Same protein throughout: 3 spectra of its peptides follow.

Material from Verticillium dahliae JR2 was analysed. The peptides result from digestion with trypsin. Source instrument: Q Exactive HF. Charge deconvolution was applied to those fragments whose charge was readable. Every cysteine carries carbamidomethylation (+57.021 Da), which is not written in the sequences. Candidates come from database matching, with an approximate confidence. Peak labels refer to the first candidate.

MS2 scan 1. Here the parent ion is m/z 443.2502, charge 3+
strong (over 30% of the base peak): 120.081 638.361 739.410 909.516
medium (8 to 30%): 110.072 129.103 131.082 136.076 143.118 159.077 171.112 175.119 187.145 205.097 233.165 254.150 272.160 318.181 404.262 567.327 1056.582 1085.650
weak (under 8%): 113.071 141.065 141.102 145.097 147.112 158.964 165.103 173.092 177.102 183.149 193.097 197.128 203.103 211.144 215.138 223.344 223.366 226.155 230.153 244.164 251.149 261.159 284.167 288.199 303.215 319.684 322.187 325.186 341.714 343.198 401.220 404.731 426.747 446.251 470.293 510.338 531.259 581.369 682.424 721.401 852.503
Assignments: y1 175.119, y2 303.215, y3 404.262, y4 567.327, y4²⁺ 284.167, y5 638.361, y5²⁺ 319.684, y6 739.410, y7 852.503, y7²⁺ 426.747, y8 909.516, y9 1056.582, b2 159.077, b3 272.160, y6-H2O 721.401, y8-H2O²⁺ 446.251, b2-H2O 141.065, b3-H2O 254.150, b4-H2O 401.220, a2 131.082, a3 244.164, internal-GI-CO 143.118, internal-TA-CO 145.097, internal-GI 171.112, internal-TA 173.092, internal-FG-CO 177.102, internal-TI-CO 187.145, internal-TI-H2O 197.128, internal-FG 205.097, internal-TI 215.138, internal-IF-CO 233.165, internal-IF 261.159, internal-IFG 318.181, internal-GITA 343.198, imm. F 120.081, imm. Y 136.076
Matches: {"GTIFGITAYTKR": "99%"}

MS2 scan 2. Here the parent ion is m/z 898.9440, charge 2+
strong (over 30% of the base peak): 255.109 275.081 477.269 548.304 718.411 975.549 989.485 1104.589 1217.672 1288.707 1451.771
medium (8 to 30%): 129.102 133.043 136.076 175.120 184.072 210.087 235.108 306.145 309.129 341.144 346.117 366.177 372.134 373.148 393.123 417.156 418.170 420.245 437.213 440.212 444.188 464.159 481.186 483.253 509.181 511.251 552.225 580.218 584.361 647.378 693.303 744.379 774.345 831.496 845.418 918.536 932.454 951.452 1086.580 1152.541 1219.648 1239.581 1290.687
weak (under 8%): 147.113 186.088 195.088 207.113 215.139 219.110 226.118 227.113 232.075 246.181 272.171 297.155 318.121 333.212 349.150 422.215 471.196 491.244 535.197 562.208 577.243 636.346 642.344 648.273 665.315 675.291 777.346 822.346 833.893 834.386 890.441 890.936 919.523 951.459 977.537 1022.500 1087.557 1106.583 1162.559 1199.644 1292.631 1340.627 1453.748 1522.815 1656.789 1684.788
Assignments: y1 147.113, y2 246.181, y3 333.212, y4 420.245, y5 477.269, y6 548.304, y7 647.378, y8 718.411, y9 831.496, y10 918.536, y11 975.549, y12 1104.589, y13 1217.672, y14 1288.707, y15 1451.771, y16 1522.815, b3 275.081, b4 346.117, b5 509.181, b6 580.218, b7 693.303, b8 822.346, y1-H2O 129.102, y12-H2O 1086.580, y12-NH3 1087.557, y14-NH3²⁺ 636.346, b6-H2O 562.208, b7-H2O 675.291, a4 318.121, a5 481.186, a6 552.225, precursor-NH3²⁺ 890.441, internal-AY-CO 207.113, internal-CA 232.075, internal-AY 235.108, internal-AYA 306.145, imm. C(cam) 133.043, imm. Y 136.076, precursor-NH3²⁺ iso1 890.936
Matches: {"GGCAYALEGSIAVAGSSVK": "99%"}

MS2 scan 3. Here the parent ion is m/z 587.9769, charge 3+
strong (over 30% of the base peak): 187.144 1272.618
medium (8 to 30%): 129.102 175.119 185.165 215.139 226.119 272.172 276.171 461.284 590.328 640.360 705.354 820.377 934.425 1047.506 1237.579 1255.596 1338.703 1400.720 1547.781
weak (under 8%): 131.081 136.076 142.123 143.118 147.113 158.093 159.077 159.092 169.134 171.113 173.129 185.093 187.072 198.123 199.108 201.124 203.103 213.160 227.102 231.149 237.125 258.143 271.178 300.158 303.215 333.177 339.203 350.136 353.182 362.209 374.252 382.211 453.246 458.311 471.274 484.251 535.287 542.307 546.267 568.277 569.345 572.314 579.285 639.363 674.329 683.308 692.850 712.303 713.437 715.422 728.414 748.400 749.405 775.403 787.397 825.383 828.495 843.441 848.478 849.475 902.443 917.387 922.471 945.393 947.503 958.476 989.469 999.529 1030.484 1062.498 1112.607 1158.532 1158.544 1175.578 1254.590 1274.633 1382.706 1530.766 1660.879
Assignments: y1 175.119, y2 303.215, y3 374.252, y4 461.284, y4²⁺ 231.149, y5 590.328, y6 705.354, y6²⁺ 353.182, y7 820.377, y8 934.425, y9 1047.506, y10 1175.578, y11 1272.618, y12 1400.720, y13 1547.781, y14 1660.879, b2 215.139, b3 362.209, b6 715.422, b7 828.495, y1-NH3 158.093, y5-H2O 572.314, y8-NH3 917.387, y9-NH3 1030.484, y10-NH3 1158.544, y10-H2O²⁺ 579.285, y11-NH3 1255.596, y12-H2O 1382.706, y13-NH3 1530.766, b5-H2O 569.345, a2 187.144, internal-SA-CO 131.081, internal-SA 159.077, internal-PQ-CO 198.123, internal-PQ 226.119, internal-FK 276.171, internal-PQI 339.203, internal-PQIN 453.246, internal-PQIND 568.277
Matches: {"TIFKPQINDDESAKR": "99%"}

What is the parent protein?
glycerol kinase (BJF96_g3892, A0A2J8C735).

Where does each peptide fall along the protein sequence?
GGCAYALEGSIAVAGSSVK (308-326), GTIFGITAYTKR (374-385), TIFKPQINDDESAKR (481-495).

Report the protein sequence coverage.
9% of the sequence (46 out of 512 residues).